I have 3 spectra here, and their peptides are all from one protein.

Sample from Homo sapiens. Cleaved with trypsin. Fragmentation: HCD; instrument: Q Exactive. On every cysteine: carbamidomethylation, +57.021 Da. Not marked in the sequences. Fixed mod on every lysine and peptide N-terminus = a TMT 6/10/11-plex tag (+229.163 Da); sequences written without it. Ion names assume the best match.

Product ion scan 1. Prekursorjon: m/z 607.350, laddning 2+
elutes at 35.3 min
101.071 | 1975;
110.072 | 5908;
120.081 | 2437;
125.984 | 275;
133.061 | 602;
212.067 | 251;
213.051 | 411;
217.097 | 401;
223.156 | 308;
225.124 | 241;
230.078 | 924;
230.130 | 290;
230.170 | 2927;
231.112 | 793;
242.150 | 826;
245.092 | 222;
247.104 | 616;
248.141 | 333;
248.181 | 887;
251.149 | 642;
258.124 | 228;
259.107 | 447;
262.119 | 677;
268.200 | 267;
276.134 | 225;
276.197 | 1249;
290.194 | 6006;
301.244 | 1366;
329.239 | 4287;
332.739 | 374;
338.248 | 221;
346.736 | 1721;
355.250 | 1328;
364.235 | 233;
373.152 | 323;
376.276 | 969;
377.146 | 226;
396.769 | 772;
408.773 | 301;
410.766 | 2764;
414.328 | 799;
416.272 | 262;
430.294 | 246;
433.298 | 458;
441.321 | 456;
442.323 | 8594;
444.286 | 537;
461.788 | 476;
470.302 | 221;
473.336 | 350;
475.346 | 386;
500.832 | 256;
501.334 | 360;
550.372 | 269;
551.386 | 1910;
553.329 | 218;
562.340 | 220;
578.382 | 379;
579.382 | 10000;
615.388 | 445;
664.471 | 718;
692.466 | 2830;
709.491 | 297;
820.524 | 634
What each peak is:
101.071,imm Q
110.072,imm H
120.081,imm F
133.061,y1
223.156,IH-CO internal
230.078,y2-NH3
230.170,intact tag
242.150,LQ internal
247.104,y2
248.141,QF-CO internal
251.149,IH internal
262.119,FN internal
276.134,QF internal
301.244,a1
329.239,b1
346.736,b4²⁺
364.235,IHL internal
377.146,y3-NH3
410.766,b5²⁺
414.328,a2
442.323,b2
551.386,a3
579.382,b3
664.471,a4
692.466,b4
820.524,b5
Call: VIHLQFNN
Est. probability: 0.99
Other possibilities: none

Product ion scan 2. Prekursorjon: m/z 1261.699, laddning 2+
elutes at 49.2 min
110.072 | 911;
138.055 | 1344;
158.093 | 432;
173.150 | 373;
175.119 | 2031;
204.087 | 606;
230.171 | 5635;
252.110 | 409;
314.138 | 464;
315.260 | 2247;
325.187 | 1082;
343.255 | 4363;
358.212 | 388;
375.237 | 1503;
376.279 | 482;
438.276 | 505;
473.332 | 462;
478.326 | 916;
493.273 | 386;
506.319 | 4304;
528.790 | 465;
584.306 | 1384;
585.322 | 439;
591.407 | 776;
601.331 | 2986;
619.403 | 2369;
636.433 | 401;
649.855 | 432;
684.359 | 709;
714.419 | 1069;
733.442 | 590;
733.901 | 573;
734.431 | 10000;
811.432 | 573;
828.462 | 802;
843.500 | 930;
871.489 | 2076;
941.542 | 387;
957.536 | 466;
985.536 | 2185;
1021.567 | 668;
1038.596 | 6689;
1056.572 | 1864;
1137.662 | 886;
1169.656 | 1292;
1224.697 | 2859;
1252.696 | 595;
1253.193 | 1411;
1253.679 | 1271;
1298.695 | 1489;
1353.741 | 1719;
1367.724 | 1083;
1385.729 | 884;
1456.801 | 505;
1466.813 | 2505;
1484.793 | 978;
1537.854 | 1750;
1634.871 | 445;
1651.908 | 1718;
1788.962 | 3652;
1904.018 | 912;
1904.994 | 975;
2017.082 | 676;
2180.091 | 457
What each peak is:
110.072,imm H
158.093,y1-NH3
175.119,y1
230.171,intact tag
252.110,HN internal
314.138,PES internal
315.260,a1
325.187,PLN internal
343.255,b1
358.212,y3-NH3
375.237,y3
478.326,a2
506.319,b2
584.306,y5-NH3
591.407,a3
601.331,y5
619.403,b3
684.359,b10-H2O²⁺
714.419,y6
734.431,b4
811.432,y7-NH3
828.462,y7
843.500,a5
871.489,b5
941.542,y8
957.536,a6
985.536,b6
1021.567,y9-NH3
1038.596,y9
1056.572,b7
1137.662,y10
1169.656,b8
1224.697,y11
1252.696,precursor-H2O²⁺
1253.193,precursor-NH3²⁺
1298.695,b9
1353.741,y12
1367.724,b10-H2O
1385.729,b10
1456.801,a11
1466.813,y13
1484.793,b11
1537.854,y14
1634.871,y15-NH3
1651.908,y15
1788.962,y16
2017.082,y18
Call: LYLDHNALESVPLNLPESLR
Est. probability: 0.99
Other possibilities: none

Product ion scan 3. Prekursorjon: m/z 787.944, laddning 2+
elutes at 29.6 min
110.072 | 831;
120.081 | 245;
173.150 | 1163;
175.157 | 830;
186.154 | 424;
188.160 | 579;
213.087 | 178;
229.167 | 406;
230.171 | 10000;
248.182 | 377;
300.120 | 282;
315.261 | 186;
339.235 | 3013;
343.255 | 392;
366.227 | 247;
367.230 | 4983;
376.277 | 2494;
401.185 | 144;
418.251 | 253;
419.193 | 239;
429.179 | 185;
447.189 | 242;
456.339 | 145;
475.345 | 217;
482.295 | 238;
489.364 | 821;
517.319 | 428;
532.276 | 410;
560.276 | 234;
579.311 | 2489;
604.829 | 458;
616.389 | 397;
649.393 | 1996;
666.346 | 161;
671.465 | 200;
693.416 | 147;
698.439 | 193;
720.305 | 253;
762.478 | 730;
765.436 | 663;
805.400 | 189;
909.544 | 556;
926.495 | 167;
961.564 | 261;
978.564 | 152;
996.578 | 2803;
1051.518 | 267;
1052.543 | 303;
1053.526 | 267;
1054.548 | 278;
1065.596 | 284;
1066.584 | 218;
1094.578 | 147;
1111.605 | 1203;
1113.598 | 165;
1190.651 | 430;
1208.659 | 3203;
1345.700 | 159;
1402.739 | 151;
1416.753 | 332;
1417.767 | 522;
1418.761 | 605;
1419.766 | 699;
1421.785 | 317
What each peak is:
110.072,imm H
120.081,imm F
213.087,PN[Deamidated] internal
230.171,intact tag
300.120,PN[Deamidated]S internal
339.235,a1
367.230,b1
376.277,y1
447.189,PN[Deamidated]SF internal
489.364,y2
560.276,PN[Deamidated]SFI internal
579.311,b3
604.829,y8²⁺
649.393,y3
666.346,b4
720.305,PN[Deamidated]SFIC internal
762.478,y4
909.544,y5
926.495,b6
978.564,y6-H2O
996.578,y6
1094.578,y7-NH3
1111.605,y7
1190.651,y8-H2O
1208.659,y8
Call: HPN[Deamidated]SFICLK
Est. probability: 0.99
Other possibilities: none

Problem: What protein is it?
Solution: Mimecan (OGN, P20774).

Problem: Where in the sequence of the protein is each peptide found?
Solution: LYLDHNALESVPLNLPESLR (218-237), VIHLQFNN (238-245), HPNSFICLK (282-290).

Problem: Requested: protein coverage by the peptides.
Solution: Together they cover 37 out of 298 residues (12%).